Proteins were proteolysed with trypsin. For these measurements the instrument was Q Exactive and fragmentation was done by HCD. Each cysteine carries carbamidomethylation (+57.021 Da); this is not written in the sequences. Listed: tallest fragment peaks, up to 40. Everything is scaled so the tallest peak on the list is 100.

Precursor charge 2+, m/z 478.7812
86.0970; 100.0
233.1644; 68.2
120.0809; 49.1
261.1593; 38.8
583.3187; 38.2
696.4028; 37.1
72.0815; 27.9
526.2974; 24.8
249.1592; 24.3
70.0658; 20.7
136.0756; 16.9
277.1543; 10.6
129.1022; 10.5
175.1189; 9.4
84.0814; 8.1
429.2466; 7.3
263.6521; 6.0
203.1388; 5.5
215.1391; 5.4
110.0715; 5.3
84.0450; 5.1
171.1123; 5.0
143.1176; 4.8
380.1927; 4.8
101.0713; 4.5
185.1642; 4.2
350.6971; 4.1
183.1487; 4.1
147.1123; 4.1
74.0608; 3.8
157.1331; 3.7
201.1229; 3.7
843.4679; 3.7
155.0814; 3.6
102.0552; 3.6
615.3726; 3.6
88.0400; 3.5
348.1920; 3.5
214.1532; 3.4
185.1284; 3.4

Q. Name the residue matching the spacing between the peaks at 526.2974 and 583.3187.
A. A difference of 57.0213 is observed; it matches glycine (G), residue mass 57.0215.

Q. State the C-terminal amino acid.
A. Lysine, i.e. K.

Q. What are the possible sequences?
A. LFLGPPGAGK
ID confidence: very strong

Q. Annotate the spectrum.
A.
70.07  Imm-P
84.08  Imm-K-NH3
86.10  Imm-L/I
120.08  Imm-F
129.10  y1-H2O
143.12  LG-CO internal
147.11  y1
155.08  GP internal
171.11  LG internal
233.16  a2
261.16  b2
263.65  y6++
380.19  PPGAG internal
429.25  y5
526.30  y6
583.32  y7
696.40  y8
843.47  y9

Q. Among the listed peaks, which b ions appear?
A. b2.